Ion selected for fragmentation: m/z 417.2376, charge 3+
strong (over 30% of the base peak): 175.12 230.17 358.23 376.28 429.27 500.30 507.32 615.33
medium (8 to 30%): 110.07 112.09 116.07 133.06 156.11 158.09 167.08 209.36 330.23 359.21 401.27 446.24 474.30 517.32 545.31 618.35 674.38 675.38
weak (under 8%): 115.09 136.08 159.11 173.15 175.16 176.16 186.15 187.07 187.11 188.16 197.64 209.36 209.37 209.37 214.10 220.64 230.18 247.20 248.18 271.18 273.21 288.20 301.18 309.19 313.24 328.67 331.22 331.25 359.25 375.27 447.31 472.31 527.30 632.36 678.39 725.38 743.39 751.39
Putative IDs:
#1 [+229.1629]-QAADQMK[+229.1629], confident
Chemical formula: C47[13C]8H94N12[15N]2O16S | Precursor error: +0.6 ppm | Backbone bonds with an ion: 6 of 6 | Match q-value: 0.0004 | Protein: Radixin (RDX, P35241) | Residues: 406-412 | Precursor neutral mass: 1248.691 Da
Fragment ions: 376.28 -> y1+ +K[+229.1629]; 507.32 -> y2+ +M; 358.23 -> b1+ +[+229.1629]-Q; 429.27 -> b2+ +A; 500.30 -> b3+ +A; 615.33 -> b4+ +D; 743.39 -> b5+ +Q; 359.25 -> y1-NH3+; 618.35 -> y3-NH3+; 725.38 -> b5-H2O+; 330.23 -> a1+; 401.27 -> a2+; 472.31 -> a3+; 187.07 -> int AD; 230.17 -> intact tag

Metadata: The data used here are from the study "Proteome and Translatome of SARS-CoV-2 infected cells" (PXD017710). Species of origin: Homo sapiens. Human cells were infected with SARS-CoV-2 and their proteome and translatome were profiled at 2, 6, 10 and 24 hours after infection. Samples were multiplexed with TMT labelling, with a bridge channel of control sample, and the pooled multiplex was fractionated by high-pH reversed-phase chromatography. Conditions of this sample: run type: fraction series; material: cells; fraction: 3. Peptides were generated by digestion with trypsin. Acquired on Q Exactive HF with HCD.